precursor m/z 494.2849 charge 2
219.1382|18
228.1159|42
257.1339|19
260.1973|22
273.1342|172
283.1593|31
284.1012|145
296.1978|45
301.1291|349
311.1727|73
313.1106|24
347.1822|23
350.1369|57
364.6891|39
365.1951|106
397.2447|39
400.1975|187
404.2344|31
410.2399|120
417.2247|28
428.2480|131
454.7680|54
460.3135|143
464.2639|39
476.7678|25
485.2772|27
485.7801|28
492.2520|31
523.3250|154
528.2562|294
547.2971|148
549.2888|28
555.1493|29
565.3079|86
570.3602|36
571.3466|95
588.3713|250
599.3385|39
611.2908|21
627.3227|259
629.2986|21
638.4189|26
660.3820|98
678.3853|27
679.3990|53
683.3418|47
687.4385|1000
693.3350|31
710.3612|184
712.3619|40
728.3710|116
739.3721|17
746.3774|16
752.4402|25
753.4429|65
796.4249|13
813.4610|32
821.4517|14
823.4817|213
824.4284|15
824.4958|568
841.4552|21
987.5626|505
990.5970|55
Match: YHVQVTIK 99%
Chemical formula: C46H74N12O12 | Calculated mass: 986.5549 Da | Explained intensity: 69% | Backbone bonds with an ion: 7 of 7 | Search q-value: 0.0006 | Protein's organism: Mus musculus | Neutral mass: 986.555 Da
What each peak is: 687.4385 = y6 | 824.4958 = y7 | 987.5626 = precursor | 301.1291 = b2 | 528.2562 = b4 | 627.3227 = b5 | 588.3713 = y5 | 400.1975 = b3 | 710.3612 = b6-18 | 273.1342 = a2 | 460.3135 = y4 | 428.2480 = internal VQVT | 728.3710 = b6 | 365.1951 = internal HVQ | 571.3466 = y5-17 | 464.2639 = internal HVQV | 364.6891 = b6^2 | 570.3602 = y5-18 | 813.4610 = a7 | 485.7801 = precursor-18^2 M+1 | 485.2772 = precursor-18^2 | 260.1973 = y2 | 841.4552 = b7 | 824.4284 = b7-17

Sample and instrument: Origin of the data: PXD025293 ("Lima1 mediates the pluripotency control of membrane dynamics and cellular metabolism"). This sample is of Mus musculus origin. Sample details: treatment: proximity-dependent biotinylation of Lima1 interactors; extract: anti-biotin antibody enrichment of biotinylated peptides. Proteolysis: trypsin. Mass spectrometer: timsTOF Pro. The software merged each recognised isotope cluster into one peak at charge 1.